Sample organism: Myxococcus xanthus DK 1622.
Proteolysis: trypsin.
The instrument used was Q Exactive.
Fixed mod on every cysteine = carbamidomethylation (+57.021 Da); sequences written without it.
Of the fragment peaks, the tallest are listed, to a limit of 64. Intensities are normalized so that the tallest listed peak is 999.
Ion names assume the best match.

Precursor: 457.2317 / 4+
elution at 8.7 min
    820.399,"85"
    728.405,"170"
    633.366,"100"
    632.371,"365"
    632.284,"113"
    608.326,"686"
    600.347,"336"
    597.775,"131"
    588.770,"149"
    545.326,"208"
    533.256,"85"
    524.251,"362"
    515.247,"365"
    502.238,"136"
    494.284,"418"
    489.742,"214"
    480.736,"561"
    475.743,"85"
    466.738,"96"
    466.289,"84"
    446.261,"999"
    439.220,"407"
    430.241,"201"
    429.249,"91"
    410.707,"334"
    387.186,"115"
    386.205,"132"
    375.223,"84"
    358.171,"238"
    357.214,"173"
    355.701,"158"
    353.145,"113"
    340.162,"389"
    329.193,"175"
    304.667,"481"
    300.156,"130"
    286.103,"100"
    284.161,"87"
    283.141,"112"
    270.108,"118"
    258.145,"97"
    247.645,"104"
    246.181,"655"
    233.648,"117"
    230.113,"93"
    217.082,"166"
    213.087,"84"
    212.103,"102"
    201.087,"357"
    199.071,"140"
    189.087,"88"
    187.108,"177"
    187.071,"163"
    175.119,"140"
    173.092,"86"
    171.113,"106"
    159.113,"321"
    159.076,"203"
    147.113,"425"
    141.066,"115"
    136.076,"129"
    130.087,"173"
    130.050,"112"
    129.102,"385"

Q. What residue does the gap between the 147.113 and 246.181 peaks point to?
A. The match is valine (V): gap 99.068, residue mass 99.068.

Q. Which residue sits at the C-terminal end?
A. K, that is, lysine.

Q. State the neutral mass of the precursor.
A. The value is 1824.898 Da, the product of (m/z − 1.00728) and 4.

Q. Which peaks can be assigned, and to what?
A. y1-18 = 129.10, y1-17 = 130.09, int(GT-18) = 141.07, y1 = 147.11, int(GT) = 159.08, int(SV-28) = 159.11, int(VA) = 171.11, int(AE-28) = 173.09, int(SV) = 187.11, int(TS) = 189.09, int(SE-18) = 199.07, int(AE) = 201.09, int(NP) = 212.10, int(PD) = 213.09, int(SE) = 217.08, y2 = 246.18, b4^2 = 247.65, int(SVA) = 258.15, int(PDG) = 270.11, int(VAE) = 300.16, b5^2 = 304.67, y3-18 = 357.21, y3 = 375.22, int(ESVA) = 387.19, b7^2 = 410.71, b8^2 = 439.22, y4 = 446.26, a4 = 466.29, y9-17^2 = 466.74, b9-18^2 = 480.74, b9^2 = 489.74, b4 = 494.28, b10-18^2 = 524.25, b10^2 = 533.26, y5 = 545.33, b11-18^2 = 588.77, b11^2 = 597.78, b5 = 608.33, b12-18^2 = 632.28, b7 = 820.40

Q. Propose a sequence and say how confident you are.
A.
* RLSHNPDGTSESVAEVK (0.99)

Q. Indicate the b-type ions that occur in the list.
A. b4, b5, b7, b8, b9, b10 and b11.

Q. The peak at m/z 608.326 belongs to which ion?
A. m/z 608.326 corresponds to b5, i.e. the first 5 residues (RLSHN), charge 1+.